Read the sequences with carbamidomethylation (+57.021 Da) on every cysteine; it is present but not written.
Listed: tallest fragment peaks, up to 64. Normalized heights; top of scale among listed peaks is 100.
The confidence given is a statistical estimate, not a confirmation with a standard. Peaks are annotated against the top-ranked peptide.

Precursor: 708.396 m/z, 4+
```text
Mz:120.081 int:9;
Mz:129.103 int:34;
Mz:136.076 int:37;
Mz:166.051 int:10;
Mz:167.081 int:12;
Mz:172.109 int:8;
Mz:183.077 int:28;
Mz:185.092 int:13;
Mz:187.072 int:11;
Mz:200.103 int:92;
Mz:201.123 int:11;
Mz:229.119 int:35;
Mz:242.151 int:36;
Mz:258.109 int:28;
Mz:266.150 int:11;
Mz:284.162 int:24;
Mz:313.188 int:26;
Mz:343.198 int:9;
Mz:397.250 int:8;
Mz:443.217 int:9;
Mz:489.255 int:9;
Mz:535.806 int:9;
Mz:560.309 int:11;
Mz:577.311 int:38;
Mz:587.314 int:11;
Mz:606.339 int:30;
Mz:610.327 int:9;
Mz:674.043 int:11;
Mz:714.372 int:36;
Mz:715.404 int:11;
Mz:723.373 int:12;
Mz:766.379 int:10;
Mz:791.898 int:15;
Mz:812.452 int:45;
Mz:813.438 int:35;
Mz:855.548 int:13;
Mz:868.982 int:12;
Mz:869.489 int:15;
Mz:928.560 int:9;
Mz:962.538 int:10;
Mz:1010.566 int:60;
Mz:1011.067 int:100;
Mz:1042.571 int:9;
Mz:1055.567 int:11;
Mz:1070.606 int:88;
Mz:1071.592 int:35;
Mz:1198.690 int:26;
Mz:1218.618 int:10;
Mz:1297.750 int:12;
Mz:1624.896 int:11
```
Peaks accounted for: y17²⁺+i (1011.067); b2 (200.103); y9 (1070.606); y17²⁺ (1010.566); y13²⁺ (812.452); Y immonium (136.076); y1-H2O (129.103); b2-NH3 (183.077); internal-AEG (258.109); b3 (313.188); y10 (1198.690); internal-PSV (284.162); y14²⁺+i (869.489); y11 (1297.750); y14²⁺ (868.982); internal-PSVIYY (723.373); internal-PSVIY (560.309); internal-PSV-H2O (266.150); y17³⁺ (674.043); y5 (610.327); internal-LQT (343.198); y9²⁺ (535.806); a2 (172.109)
Possible peptides:
1) AQLQAEGIPSVIYYVKPLHLQTAYK | 90%
Mods: none
Chemical formula: C133H208N32O36
Intensity explained: 61%
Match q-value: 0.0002
Neutral mass: 2829.555 Da

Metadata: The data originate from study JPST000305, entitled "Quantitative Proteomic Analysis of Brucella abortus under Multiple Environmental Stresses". Taxon: Brucella abortus. Recorded for this sample: strain: 104-M; material: cells. Cleavage enzyme: trypsin. Instrument | Q Exactive.